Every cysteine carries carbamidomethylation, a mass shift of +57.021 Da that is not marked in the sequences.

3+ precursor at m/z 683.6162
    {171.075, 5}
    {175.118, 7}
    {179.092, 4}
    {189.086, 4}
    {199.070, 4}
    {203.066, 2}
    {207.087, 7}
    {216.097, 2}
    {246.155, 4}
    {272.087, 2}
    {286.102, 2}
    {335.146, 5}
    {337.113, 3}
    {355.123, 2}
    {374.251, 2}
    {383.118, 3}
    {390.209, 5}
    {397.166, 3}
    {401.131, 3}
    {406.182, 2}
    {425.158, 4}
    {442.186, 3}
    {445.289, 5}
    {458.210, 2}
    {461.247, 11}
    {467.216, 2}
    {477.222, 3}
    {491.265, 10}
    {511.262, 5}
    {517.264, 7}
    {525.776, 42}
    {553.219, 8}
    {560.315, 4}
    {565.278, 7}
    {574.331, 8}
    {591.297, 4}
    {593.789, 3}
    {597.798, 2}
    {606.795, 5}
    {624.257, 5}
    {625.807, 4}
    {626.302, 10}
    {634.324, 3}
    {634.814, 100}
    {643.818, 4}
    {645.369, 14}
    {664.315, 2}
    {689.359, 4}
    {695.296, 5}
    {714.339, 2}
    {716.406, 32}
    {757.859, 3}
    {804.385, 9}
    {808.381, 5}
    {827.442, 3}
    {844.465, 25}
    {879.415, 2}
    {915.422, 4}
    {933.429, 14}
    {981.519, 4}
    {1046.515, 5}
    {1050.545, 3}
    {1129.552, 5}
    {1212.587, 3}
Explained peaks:
y1	175.12
y2	246.16
y3	374.25
y4	445.29
y5	560.32
y6	689.36
y7	804.39
y8	933.43
y8^2	467.22
y9	1046.52
y8-18	915.42
y8-18^2	458.21
y10-98	1129.55
y10-98^2	565.28
b2-18	199.07
b3-18	286.10
b4-18	401.13
a2	189.09
Candidate sequences:
1. ESSDSTNTT(ph)IEDEDAKAR (weak)
2. ES(ph)SDSTNTTIEDEDAKAR (very weak)
3. ESS(ph)DSTNTTIEDEDAKAR (very weak)
4. ESSDS(ph)TNTTIEDEDAKAR (very weak)
Localization is not certain.
Protein's organism: Mus musculus
Observed mass: 2047.827 Da

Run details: The sample was prepared from Mus musculus. Sample conditions: strain: C57; material: sensorimotor cortex homogenate; treatment: monomeric alpha-synuclein (control); time: 3 months post-injection; extract: phosphopeptide enrichment (PolyMAC). The protein sample was treated with trypsin for digestion. Measured on Orbitrap Fusion Lumos (HCD).